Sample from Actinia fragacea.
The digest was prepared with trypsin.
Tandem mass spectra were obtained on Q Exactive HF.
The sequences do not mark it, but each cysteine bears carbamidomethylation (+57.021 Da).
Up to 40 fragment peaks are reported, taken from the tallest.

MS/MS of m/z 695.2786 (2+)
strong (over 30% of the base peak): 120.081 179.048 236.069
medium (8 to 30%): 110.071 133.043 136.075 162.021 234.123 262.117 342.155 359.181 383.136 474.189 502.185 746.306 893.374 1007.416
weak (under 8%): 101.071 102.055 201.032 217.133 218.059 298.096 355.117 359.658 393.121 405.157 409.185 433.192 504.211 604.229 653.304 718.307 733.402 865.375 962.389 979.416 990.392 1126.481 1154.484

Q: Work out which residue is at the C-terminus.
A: C (cysteine).

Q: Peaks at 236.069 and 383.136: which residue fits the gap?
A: The gap amounts to 147.067; the matching residue is phenylalanine (F) at residue mass 147.068.

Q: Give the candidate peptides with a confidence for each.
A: FGHCPFFNFGC - high

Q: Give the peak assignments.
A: [(179.048, "y1"), (236.069, "y2"), (120.081, "immonium F"), (502.185, "b4"), (1007.416, "b8"), (342.155, "b3"), (133.043, "immonium C(cam)"), (262.117, "int. FN"), (746.306, "b6"), (110.071, "immonium H"), (383.136, "y3"), (893.374, "b7"), (474.189, "a4"), (234.123, "int. FN-CO"), (298.096, "int. HC"), (1154.484, "b9"), (990.392, "b8-NH3"), (405.157, "int. CPF"), (979.416, "a8"), (653.304, "int. PFFNF"), (355.117, "int. GHC"), (865.375, "a7"), (504.211, "b8(2+)"), (718.307, "a6"), (218.059, "y2-H2O"), (409.185, "int. FFN")]

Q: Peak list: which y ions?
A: y1, y2 and y3.

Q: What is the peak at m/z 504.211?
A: That's b8(2+) at m/z 504.211, in other words the first 8 residues (FGHCPFFN), charge 2+.